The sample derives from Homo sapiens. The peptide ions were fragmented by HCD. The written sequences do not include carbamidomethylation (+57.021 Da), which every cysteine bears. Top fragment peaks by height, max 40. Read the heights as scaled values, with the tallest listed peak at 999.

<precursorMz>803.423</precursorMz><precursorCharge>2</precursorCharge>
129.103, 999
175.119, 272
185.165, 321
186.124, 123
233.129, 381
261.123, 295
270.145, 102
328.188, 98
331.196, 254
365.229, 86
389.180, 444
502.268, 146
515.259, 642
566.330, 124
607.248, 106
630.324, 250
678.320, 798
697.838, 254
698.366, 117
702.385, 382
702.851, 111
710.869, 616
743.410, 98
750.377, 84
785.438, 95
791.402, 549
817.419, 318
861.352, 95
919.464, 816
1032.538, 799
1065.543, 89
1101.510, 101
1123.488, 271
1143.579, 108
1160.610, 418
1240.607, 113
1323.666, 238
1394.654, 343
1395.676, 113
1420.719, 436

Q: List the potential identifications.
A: {"GKPYQLQIYPNER": "very strong, 99%"}

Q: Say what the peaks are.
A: 175.119 y1+; 186.124 b2+; 233.129 PY-CO internal; 261.123 PY internal; 389.180 PYQ internal; 502.268 PYQL internal; 515.259 y4+; 630.324 PYQLQ internal; 678.320 y5+; 710.869 y11++; 743.410 PYQLQI internal; 791.402 y6+; 919.464 y7+; 1032.538 y8+; 1143.579 y9-NH3+; 1160.610 y9+; 1323.666 y10+; 1420.719 y11+

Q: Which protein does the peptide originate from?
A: Dipeptidyl peptidase 9 (DPP9, Q86TI2), residues 827 to 839.

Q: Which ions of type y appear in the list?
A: y1, y4, y5, y6, y7, y8, y9, y10 and y11.